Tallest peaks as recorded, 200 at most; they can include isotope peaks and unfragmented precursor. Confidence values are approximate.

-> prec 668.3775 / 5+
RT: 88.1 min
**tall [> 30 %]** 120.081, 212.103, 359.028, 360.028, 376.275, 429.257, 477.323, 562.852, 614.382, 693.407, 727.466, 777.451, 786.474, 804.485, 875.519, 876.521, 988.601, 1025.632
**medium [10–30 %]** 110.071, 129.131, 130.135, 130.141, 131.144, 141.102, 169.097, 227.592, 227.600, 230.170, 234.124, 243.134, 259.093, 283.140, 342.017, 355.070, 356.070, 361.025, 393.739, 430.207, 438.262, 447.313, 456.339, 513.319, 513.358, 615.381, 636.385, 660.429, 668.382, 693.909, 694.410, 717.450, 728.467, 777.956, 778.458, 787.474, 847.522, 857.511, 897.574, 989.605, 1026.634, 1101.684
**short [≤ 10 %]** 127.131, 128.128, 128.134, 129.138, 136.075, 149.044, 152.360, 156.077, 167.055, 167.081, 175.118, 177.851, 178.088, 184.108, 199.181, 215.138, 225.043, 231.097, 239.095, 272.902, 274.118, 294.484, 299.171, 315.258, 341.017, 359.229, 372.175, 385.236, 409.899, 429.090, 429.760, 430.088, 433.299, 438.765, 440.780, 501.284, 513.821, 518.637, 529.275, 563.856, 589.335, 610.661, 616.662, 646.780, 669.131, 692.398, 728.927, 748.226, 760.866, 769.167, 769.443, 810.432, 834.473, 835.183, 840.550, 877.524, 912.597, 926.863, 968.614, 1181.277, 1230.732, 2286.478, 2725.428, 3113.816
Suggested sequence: [TMT6plex]-IIGFGSALLEEVDPNPANFVGAGIIHTK[TMT6plex]
Match probability: 99%
Next best: n/a
Elemental formula: C148[13C]8H247N35[15N]2O43
Mass error: +0.7 ppm
Matched intensity: 69%
Bond coverage: 23 of 27
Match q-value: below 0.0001
From protein: AP-2 complex subunit alpha-2 (Ap2a2, P17427)
Position in protein: 869-896
Protein's organism: Mus musculus
Measured neutral mass: 3336.851 Da
Order taken from the database: I1-I2, E11-P14
Peak assignments: 110.071 [immonium H] | 120.081 [immonium F] | 127.131 [tag reporter] | 128.128 [tag reporter] | 128.134 [tag reporter] | 129.131 [tag reporter] | 129.138 [tag reporter] | 130.135 [tag reporter] | 130.141 [tag reporter] | 131.144 [tag reporter] | 141.102 [int PA-CO] | 169.097 [int PA] | 184.108 [int PN-CO] | 212.103 [int PN] | 215.138 [int LE-CO] | 230.170 [intact tag] | 231.097 [int EE-CO] | 243.134 [int LE] | 259.093 [int EE] | 283.140 [int NPA] | 299.171 [int GAGI] | 315.258 [a_1+] | 372.175 [int LEE] | 376.275 [y_1+] | 430.207 [int PANF] | 440.780 [y_6-NH3++] | 456.339 [b_2+] | 477.323 [y_2+] | 513.319 [y_8++] | 513.358 [b_3+] | 513.821 [y_8++ 13C] | 518.637 [y_13+++] | 529.275 [int PANFV] | 562.852 [y_9++] | 614.382 [y_3+] | 615.381 [y_3+ 13C] | 636.385 [y_10++] | 660.429 [b_4+] | 693.407 [y_11++] | 693.909 [y_11++ 13C] | 694.410 [y_11++ 13C2] | 717.450 [b_5+] | 727.466 [y_4+] | 728.467 [y_4+ 13C] | 728.927 [y_12++] | 777.451 [y_13++] | 777.956 [y_13++ 13C] | 778.458 [y_13++ 13C2] | 786.474 [b_6-H2O+] | 787.474 [b_6-H2O+ 13C] | 804.485 [b_6+] | 834.473 [y_14++] | 840.550 [y_5+] | 847.522 [a_7+] | 857.511 [b_7-H2O+] | 875.519 [b_7+] | 876.521 [b_7+ 13C] | 877.524 [b_7+ 13C2] | 897.574 [y_6+] | 968.614 [y_7+] | 988.601 [b_8+] | 989.605 [b_8+ 13C] | 1025.632 [y_8+] | 1026.634 [y_8+ 13C] | 1101.684 [b_9+] | 1230.732 [b_10+]

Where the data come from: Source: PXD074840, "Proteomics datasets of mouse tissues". Sample from Mus musculus. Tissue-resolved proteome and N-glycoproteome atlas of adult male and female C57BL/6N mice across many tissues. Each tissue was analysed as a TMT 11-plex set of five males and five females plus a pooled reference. enzyme=trypsin. These are HCD spectra acquired on Orbitrap Exploris 240.